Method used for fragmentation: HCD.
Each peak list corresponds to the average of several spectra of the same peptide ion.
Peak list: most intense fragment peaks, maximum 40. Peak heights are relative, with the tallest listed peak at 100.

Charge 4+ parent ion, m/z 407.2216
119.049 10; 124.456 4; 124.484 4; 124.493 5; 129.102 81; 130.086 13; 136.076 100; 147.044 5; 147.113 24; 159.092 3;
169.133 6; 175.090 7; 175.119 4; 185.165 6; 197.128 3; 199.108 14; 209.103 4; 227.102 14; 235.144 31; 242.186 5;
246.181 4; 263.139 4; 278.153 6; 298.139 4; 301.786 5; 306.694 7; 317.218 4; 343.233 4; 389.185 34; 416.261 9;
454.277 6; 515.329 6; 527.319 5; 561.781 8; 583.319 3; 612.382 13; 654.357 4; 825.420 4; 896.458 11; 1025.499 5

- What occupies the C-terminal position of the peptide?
  Lysine, written K.

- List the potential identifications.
  YVLKPEAGNAEHAVK 99%

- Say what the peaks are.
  {"y1": 147.113, "y2": 246.181, "y3": 317.218, "y4": 454.277, "y5": 583.319, "y6": 654.357, "y8": 825.420, "y9": 896.458, "y10": 1025.499, "y11^2": 561.781, "b2": 263.139, "y1-H2O": 129.102, "y1-NH3": 130.086, "a2": 235.144, "int(PE-CO)": 199.108, "int(HA)": 209.103, "int(PE)": 227.102, "int(LK)": 242.186, "int(PEA)": 298.139, "immonium Y": 136.076}

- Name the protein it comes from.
  Phosphoglucomutase (pgm, P36938), residues 27 to 41.

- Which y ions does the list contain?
  y1, y2, y3, y4, y5, y6, y8, y9, y10 and y11.